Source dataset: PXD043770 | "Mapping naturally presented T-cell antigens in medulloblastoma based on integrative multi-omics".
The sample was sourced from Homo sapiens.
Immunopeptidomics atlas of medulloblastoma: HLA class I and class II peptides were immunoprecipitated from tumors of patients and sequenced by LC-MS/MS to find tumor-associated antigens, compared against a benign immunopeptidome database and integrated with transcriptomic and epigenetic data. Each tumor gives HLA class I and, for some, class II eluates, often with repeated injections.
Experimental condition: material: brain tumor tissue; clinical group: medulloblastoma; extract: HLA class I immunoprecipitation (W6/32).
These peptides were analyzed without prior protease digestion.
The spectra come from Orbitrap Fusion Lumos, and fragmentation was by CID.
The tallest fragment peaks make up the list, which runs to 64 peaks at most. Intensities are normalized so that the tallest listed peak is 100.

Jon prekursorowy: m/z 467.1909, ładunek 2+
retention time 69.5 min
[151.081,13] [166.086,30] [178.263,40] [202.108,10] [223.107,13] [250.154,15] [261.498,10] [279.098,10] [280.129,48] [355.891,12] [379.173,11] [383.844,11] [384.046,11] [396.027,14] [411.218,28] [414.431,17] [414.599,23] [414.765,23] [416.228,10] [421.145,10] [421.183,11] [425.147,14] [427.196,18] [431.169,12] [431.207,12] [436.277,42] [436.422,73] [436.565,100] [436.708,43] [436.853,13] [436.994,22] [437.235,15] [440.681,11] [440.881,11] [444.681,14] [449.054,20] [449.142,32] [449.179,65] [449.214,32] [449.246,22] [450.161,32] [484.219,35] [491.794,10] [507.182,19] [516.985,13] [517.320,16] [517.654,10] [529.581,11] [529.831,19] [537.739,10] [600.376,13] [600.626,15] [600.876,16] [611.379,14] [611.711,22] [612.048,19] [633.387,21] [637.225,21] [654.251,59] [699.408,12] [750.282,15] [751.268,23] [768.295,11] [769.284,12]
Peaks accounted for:
166.086,y1 +F
223.107,y2 +G
280.129,y3 +G
427.196,y4 +F
484.219,y5 +G
279.098,b2 +DY
450.161,b4 +GN
507.182,b5 +G
654.251,b6 +F
768.295,b8 +GG
637.225,b6-NH3
750.282,b8-H2O
751.268,b8-NH3
Potential peptides: {"DYGNGFGGF": 0.99}
Mass error: +0.9 ppm
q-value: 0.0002
Species: Homo sapiens